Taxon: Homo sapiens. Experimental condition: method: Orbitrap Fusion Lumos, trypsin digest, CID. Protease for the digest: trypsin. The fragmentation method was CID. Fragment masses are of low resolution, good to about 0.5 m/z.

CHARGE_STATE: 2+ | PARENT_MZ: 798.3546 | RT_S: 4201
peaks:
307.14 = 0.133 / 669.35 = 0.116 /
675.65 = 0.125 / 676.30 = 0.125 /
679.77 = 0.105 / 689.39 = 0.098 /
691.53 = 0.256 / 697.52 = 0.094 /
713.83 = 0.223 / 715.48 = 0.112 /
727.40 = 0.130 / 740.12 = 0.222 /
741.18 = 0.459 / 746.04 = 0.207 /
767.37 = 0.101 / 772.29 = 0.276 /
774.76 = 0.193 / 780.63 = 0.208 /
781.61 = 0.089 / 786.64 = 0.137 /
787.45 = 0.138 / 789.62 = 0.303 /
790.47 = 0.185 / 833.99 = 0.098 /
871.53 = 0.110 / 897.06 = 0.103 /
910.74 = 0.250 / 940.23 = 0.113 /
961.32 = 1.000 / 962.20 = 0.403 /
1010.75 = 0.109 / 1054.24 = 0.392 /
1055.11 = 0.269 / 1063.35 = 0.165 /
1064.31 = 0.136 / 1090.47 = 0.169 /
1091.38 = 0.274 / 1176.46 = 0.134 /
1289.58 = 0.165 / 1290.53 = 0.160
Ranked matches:
1. DVC(cam)MGGGDRDILC(cam)K (confidence 90%)
Modified residues: carbamidomethylation on C3 and carbamidomethylation on C13; Calculated monoisotopic mass: 1594.6902 Da; Intensity explained: 27%; Backbone bonds with an ion: 6 of 13; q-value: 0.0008; Neutral mass: 1594.695 Da; Peptide ends: one end was not made by the enzyme
Annotation: y2+ 307.14 | y10+ 1090.47 | y12++ 691.53 | y13++ 741.18 | b10+ 1063.35 | b11+ 1176.46 | b12+ 1289.58 | y6-NH3+ 787.45 | parent-H2O++ 789.62 | b10+ M+1 1064.31 | b12+ M+1 1290.53